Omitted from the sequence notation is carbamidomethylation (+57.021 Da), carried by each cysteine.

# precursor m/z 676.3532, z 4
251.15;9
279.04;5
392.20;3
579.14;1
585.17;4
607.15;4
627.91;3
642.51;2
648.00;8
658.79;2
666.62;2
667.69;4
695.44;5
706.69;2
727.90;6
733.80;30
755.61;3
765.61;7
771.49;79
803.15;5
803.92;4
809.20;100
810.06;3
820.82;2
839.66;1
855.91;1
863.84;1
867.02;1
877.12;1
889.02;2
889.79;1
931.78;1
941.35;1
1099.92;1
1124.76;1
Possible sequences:
* DYLIDSDKLVEKDFNKNELIYK (strong, 90%)
Monoisotopic mass: 2701.3851 Da; Precursor mass error: -0.5 ppm; Share of listed intensity explained: 51%; Backbone bonds with an ion: 6 of 21; Protein: 4-amino-4-deoxychorismate lyase (pabC, A0A0H3KBG6); Location: 157-178; Taxon: Staphylococcus aureus
Fragment matches:
251.15 → a(2)
279.04 → b(2)
392.20 → b(3)
627.91 → y(15)³⁺
695.44 → y(17)³⁺
733.80 → y(18)³⁺
809.20 → y(20)³⁺
820.82 → y(13)²⁺

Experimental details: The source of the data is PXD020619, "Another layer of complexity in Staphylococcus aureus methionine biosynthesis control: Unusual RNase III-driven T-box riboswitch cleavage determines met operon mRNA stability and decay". The sample was prepared from Staphylococcus aureus subsp. aureus str. Newman. Conditions of this sample: strain: Newman; material: cells; medium: chemically defined medium without methionine; treatment: methionine addition after methionine deprivation; dose: 10 mM methionine. Digest: trypsin. Fragments were measured at unit resolution, so match them within 0.5 m/z.